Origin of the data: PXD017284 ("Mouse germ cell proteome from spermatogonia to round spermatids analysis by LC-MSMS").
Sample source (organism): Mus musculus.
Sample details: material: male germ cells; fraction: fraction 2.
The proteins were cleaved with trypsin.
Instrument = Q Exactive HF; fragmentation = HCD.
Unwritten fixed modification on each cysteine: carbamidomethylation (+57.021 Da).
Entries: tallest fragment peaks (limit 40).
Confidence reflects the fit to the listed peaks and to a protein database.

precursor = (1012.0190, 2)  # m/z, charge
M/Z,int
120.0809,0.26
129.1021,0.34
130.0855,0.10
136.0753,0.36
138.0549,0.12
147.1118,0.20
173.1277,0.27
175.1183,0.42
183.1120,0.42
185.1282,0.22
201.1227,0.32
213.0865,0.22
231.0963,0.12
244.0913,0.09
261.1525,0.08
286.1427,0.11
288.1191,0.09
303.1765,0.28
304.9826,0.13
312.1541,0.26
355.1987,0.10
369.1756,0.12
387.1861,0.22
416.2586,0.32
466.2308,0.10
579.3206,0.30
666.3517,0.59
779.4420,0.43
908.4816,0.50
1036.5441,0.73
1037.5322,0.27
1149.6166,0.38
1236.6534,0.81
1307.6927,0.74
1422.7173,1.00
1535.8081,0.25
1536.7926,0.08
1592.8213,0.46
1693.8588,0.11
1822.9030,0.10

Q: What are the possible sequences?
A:
* VTETGLDASLQELSYLQR (very strong)

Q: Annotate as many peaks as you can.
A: 1422.7173 = y12, 1236.6534 = y10, 1307.6927 = y11, 1036.5441 = y8, 666.3517 = y5, 908.4816 = y7, 1592.8213 = y14, 779.4420 = y6, 183.1120 = b2-H2O, 175.1183 = y1, 1149.6166 = y9, 136.0753 = Y immonium, 416.2586 = y3, 201.1227 = b2, 579.3206 = y4, 303.1765 = y2, 173.1277 = a2, 312.1541 = b3-H2O, 1535.8081 = y13, 387.1861 = internal-TGLD, 213.0865 = internal-TE-H2O, 231.0963 = internal-TE, 1693.8588 = y15, 1822.9030 = y16, 288.1191 = internal-ETG

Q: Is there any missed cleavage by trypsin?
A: It has none.